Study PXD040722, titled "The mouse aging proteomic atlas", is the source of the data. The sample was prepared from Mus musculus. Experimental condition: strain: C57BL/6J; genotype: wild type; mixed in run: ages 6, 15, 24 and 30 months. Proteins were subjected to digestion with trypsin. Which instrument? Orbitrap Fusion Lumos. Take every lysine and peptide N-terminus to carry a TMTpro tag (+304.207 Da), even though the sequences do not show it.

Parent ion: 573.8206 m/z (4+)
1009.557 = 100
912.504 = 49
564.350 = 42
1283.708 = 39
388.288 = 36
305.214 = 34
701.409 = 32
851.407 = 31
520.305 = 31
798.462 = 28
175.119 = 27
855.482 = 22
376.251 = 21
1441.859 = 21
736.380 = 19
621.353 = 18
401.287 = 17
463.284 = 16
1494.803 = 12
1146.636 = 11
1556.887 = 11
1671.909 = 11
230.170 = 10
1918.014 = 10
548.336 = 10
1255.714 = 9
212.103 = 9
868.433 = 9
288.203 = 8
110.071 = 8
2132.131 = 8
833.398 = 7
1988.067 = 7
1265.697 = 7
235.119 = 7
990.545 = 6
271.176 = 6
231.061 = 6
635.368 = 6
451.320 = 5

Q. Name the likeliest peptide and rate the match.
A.
- ASGTN(+0.98)DKPGGPHYILR, 0.99

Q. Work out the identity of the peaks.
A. 110.071 = immonium H, 175.119 = y1, 212.103 = int. PGG, 231.061 = int. N(+0.98)D, 235.119 = int. PH, 271.176 = y2-NH3, 288.203 = y2, 305.214 = whole tag, 376.251 = b1, 401.287 = y3, 463.284 = b2, 520.305 = b3, 548.336 = int. DK, 564.350 = y4, 621.353 = b4, 701.409 = y5, 736.380 = b5, 798.462 = y6, 833.398 = b6-H2O, 851.407 = b6, 855.482 = y7, 912.504 = y8, 1009.557 = y9, 1146.636 = parent^2+, 1255.714 = a7, 1265.697 = b7-H2O, 1283.708 = b7, 1441.859 = y10, 1494.803 = b10, 1556.887 = y11, 1671.909 = y12

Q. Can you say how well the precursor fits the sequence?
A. The calculated m/z comes out at 573.8203, for an error of +0.6 ppm.

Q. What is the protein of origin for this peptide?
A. Delta-1-pyrroline-5-carboxylate dehydrogenase, mitochondrial (Aldh4a1, Q8CHT0), residues 524 to 539.

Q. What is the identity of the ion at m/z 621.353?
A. The ion at m/z 621.353 is b4, corresponding to the first 4 residues (ASGT), charge 1+.

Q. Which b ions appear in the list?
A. b1, b2, b3, b4, b5, b6, b7 and b10.